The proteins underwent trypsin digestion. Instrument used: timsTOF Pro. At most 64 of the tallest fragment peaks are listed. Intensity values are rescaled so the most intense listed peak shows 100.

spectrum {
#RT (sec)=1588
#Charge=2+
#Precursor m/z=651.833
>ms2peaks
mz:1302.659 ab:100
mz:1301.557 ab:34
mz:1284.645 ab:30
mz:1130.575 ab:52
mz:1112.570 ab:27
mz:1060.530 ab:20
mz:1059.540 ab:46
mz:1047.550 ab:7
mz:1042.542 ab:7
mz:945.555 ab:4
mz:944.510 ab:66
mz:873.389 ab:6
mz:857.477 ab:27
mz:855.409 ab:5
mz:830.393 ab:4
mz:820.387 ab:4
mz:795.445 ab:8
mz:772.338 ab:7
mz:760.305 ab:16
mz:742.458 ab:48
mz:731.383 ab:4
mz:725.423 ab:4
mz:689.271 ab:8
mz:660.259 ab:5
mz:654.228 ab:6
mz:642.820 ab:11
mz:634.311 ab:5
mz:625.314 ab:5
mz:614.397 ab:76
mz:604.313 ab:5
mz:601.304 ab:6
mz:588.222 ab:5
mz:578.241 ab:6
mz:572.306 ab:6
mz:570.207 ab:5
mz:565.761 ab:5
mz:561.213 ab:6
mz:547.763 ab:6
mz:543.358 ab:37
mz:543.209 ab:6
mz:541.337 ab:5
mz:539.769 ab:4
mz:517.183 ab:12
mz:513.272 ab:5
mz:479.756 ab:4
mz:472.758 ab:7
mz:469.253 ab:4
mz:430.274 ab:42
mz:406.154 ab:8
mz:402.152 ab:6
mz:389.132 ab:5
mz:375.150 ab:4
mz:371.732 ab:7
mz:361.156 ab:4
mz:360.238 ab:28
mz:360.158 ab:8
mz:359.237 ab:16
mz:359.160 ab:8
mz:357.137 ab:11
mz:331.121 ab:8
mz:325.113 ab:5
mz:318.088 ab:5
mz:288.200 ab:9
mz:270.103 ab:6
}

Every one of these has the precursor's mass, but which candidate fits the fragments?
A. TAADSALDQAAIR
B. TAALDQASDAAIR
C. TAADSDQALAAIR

Result: C, TAADSDQALAAIR. Matched b and y ion counts: 11 for A, 7 for B and 18 for C.

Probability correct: 99%
Explained peaks: 288.20 = y2, 331.12 = internal SDQ, 359.16 = b4, 359.24 = y3, 371.73 = y7(2+), 430.27 = y4, 472.76 = y9(2+), 543.21 = b6-H2O, 543.36 = y5, 561.21 = b6, 601.30 = y12(2+), 614.40 = y6, 642.82 = precursor-H2O(2+), 689.27 = b7, 725.42 = y7-NH3, 742.46 = y7, 760.31 = b8, 857.48 = y8, 873.39 = b9, 944.51 = y9, 1059.54 = y10, 1112.57 = y11-H2O, 1130.58 = y11, 1302.66 = precursor